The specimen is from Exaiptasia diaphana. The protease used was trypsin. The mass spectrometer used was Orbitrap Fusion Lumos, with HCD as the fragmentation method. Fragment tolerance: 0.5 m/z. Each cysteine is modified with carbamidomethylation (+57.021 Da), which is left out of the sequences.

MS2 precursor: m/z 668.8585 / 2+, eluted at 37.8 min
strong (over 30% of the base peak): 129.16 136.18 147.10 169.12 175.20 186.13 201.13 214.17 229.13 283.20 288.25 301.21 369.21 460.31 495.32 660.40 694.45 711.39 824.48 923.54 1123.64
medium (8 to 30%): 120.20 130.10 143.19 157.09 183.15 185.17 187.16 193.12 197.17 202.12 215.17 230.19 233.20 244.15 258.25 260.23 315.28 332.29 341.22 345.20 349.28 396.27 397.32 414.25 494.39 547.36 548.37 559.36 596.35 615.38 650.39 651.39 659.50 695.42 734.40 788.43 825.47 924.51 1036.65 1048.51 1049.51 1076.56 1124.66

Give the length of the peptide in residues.
12 amino acid residues.

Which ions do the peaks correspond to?
147.10 y(1)
332.29 y(3)
495.32 y(4)
596.35 y(5)
711.39 y(6)
824.48 y(7)
923.54 y(8)
1036.65 y(9)
1123.64 y(10)
214.17 b(2)
301.21 b(3)
414.25 b(4)
129.16 y(1)-H2O
258.25 y(2)-NH3
315.28 y(3)-NH3
197.17 b(2)-NH3
283.20 b(3)-H2O
396.27 b(4)-H2O
186.13 a(2)
136.18 immonium Y
924.51 y(8) isotope
1124.66 y(10) isotope

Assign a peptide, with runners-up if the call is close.
VNSLVLDTYGQK (99%)

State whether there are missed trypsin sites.
None present.

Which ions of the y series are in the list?
y1, y3, y4, y5, y6, y7, y8, y9 and y10.